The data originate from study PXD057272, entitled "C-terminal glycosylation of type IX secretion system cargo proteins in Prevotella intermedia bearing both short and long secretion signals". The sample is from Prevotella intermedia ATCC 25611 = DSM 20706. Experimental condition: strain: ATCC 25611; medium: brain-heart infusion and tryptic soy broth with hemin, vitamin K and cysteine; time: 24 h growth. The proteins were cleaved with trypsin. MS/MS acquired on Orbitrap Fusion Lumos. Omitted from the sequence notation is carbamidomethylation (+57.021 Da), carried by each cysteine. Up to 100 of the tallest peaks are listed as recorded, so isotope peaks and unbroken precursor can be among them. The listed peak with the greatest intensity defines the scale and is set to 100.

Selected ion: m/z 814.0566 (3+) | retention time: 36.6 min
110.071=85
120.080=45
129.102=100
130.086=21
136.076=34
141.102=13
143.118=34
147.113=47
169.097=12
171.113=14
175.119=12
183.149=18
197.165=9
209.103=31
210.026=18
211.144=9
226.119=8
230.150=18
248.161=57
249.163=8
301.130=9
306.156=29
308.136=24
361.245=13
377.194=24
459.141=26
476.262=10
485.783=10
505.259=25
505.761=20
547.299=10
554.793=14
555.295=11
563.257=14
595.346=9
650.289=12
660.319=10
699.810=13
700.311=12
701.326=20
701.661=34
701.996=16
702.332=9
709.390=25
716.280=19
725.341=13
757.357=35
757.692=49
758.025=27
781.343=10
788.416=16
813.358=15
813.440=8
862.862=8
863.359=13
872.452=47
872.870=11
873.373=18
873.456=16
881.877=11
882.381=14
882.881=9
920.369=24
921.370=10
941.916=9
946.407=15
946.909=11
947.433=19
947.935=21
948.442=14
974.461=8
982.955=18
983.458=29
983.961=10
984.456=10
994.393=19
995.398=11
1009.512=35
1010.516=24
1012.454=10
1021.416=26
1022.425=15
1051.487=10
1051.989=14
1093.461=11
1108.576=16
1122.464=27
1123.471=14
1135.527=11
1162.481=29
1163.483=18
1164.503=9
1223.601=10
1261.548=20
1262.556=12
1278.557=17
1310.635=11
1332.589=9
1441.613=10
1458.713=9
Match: AVPAHAGESYFSDVHYNSFITK
Assignment confidence: confident, 99%
Competing matches: none
PTMs: none
Error: -0.6 ppm
Bond coverage: 15 of 21
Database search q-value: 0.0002
Taxon: Prevotella intermedia
Observed mass: 2439.148 Da
Specificity: one end was not made by the enzyme
Labelled peaks: {"110.071": "imm H", "120.080": "imm F", "129.102": "y1-H2O", "130.086": "y1-NH3", "136.076": "imm Y", "141.102": "int PA-CO", "143.118": "a2", "147.113": "y1", "169.097": "int PA", "171.113": "b2", "209.103": "int AH", "230.150": "y2-H2O", "248.161": "y2", "249.163": "y2 iso1", "301.130": "int HY", "306.156": "int PAH", "361.245": "y3", "377.194": "int PAHA", "476.262": "b5", "505.259": "y8++", "505.761": "y8++ iso1", "547.299": "b6", "554.793": "y9++", "555.295": "y9++ iso1", "563.257": "int PAHAGE", "595.346": "y5", "709.390": "y6", "757.357": "y20+++", "757.692": "y20+++ iso1", "758.025": "y20+++ iso2", "872.452": "y7", "873.456": "y7 iso1", "947.433": "y16++", "947.935": "y16++ iso1", "948.442": "y16++ iso2", "982.955": "y17++", "983.458": "b10", "984.456": "b10 iso1", "1009.512": "y8", "1010.516": "y8 iso1", "1051.487": "y18++", "1051.989": "y18++ iso1", "1108.576": "y9", "1135.527": "y20++", "1223.601": "y10", "1310.635": "y11", "1332.589": "b13"}